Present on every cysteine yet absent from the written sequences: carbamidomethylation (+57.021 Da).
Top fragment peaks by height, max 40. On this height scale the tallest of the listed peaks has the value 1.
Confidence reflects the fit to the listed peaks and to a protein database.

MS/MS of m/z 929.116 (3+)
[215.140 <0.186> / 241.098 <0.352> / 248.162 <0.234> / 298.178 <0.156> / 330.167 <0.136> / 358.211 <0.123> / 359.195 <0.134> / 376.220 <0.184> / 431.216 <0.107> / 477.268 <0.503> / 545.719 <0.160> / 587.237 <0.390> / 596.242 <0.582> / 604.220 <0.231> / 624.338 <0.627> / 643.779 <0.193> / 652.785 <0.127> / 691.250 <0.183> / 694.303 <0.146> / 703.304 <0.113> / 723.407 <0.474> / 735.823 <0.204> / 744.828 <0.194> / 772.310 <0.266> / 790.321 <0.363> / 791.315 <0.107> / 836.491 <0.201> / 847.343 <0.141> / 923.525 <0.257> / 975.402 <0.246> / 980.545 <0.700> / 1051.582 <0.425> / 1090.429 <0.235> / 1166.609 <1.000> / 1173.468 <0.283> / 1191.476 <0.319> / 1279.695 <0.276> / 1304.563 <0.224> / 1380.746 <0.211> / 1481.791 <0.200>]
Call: DGM[Oxidation]HFSVGQDTLTTIDAGSLVFTQTK, probability 0.99
Modified residues: oxidation on M3
Share of listed intensity explained: 93%
Bond coverage: 20 of 25
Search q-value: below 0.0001
Taxon: Bombyx mori
Order not shown by the fragments: D1-F5, T25-K26
Interpreted peaks:
y2	248.162
y3	376.220
y4	477.268
y5	624.338
y6	723.407
y7	836.491
y8	923.525
y9	980.545
y10	1051.582
y11	1166.609
y12	1279.695
y13	1380.746
y14	1481.791
b5	604.220
b6	691.250
b7	790.321
b8	847.343
b9	975.402
b10	1090.429
b10²⁺	545.719
b11	1191.476
b11²⁺	596.242
b12	1304.563
b12²⁺	652.785
b13²⁺	703.304
y3-H2O	358.211
y3-NH3	359.195
b7-H2O	772.310
b11-H2O	1173.468
b11-H2O²⁺	587.237
b12-H2O²⁺	643.779
b13-H2O²⁺	694.303
b14-H2O²⁺	744.828
internal TL	215.140
internal DTL	330.167
internal DTLT	431.216

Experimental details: The material is from Bombyx mori. Conditions of this sample: material: whole animal; time: pupa, day 3 post-pupation; stage: pupa. Digestion of the proteins employed trypsin. Instrument: Orbitrap Exploris 480; fragmentation: HCD.